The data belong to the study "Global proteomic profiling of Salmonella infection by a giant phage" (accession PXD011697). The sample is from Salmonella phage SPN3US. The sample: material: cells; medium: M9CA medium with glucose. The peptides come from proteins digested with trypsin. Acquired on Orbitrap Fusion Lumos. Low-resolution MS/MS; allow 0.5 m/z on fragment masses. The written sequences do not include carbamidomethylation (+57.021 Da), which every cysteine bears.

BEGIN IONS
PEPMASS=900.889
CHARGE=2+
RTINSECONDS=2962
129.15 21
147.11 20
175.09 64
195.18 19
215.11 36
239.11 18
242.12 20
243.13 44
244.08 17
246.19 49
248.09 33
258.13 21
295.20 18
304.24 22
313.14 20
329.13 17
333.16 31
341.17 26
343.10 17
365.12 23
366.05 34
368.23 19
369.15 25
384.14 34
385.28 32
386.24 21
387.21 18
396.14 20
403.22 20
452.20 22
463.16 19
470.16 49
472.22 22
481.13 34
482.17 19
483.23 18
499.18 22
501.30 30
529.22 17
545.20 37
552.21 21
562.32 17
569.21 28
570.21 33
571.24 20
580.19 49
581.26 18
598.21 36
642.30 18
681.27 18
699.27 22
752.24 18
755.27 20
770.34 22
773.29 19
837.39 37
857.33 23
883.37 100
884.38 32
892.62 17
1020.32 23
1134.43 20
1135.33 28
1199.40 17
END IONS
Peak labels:
y1: 175.09
y4: 545.20
y6: 773.29
b2: 243.13
y3-17: 368.23
y5-17: 642.30
y6-18: 755.27
b4-18: 472.22
a2: 215.11
Candidate: IESCIDYM(+15.99)NNCPIR (90%)
Modified residues: oxidation on M8
Elemental formula: C73H117N21O26S3
Calculated monoisotopic mass: 1799.7641 Da
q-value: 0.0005
Observed mass: 1799.763 Da
Order not shown by the fragments: I1-E2, S3-M8, C11-I13